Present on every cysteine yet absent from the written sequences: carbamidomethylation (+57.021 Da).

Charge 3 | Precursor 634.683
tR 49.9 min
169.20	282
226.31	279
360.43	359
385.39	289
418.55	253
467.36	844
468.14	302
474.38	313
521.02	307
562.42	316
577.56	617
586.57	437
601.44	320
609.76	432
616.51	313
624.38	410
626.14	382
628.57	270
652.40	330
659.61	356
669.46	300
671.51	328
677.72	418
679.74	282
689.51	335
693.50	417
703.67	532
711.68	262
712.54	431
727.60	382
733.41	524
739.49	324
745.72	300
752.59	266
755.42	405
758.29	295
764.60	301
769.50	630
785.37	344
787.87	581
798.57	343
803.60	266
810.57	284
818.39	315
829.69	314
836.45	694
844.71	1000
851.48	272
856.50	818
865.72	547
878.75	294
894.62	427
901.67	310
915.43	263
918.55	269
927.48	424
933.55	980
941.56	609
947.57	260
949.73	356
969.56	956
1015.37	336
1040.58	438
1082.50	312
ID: LTLEGDRAIPPSAYATVK (confidence 99%)
Formula: C85H140N22O27
Calculated monoisotopic mass: 1901.0258 Da
Share of listed intensity explained: 31%
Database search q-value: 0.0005
From protein: Annexin (ANXA2, A0ABM5EYN8)
Residues: 11-28
Organism: Pogona vitticeps
Peak annotations: 844.71: y16++, 933.55: y9, 969.56: b9, 467.36: y9++, 856.50: b8, 836.45: y8, 787.87: y15++, 626.14: b12++, 785.37: b7, 652.40: y6, 739.49: y7, 878.75: b17++, 915.43: y9-H2O, 418.55: y4 or y8++

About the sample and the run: Origin (species): Pogona vitticeps. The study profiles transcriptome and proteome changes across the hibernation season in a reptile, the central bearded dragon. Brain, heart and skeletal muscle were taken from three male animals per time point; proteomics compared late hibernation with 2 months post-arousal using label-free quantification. Proteolysis: trypsin. The spectra were recorded on Orbitrap Fusion Lumos. Fragment tolerance: 0.5 m/z.